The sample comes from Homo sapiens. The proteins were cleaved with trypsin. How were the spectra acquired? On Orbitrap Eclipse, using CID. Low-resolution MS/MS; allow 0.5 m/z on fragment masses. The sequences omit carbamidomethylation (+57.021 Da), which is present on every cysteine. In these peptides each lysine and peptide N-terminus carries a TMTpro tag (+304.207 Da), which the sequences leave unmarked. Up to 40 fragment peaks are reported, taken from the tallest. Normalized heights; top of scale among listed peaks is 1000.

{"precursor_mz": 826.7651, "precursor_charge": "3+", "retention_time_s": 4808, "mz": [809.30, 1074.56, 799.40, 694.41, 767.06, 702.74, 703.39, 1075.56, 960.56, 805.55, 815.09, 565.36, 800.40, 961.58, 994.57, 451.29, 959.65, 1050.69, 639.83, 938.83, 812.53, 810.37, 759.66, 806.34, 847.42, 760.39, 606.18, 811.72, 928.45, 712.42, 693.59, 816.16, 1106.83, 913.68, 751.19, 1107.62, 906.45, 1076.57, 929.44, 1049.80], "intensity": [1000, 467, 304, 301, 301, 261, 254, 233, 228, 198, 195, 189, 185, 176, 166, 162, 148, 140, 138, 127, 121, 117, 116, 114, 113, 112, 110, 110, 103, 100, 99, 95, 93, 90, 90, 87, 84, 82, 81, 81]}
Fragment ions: {"y1+": 451.29, "y2+": 565.36, "b10++ or y3-H2O+": 694.41, "y9++": 702.74, "y3+": 712.42, "b11-H2O++": 767.06, "y4+": 799.40, "y4+ isotope": 800.40, "b5+": 847.42, "y5+": 928.45, "b6+": 960.56, "b6+ isotope": 961.58, "b7+": 1074.56, "b7+ isotope": 1075.56}
Ranking:
- LGWSVLNPDTYESM[+15.9949]NK (prob. 99%)
Calculated mass: 2477.2758 Da
Precursor error: -0.9 ppm
Share of listed intensity explained: 44%
Bond coverage: 8 of 15
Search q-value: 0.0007
Species: Homo sapiens
Peptide ends: one end was not made by the enzyme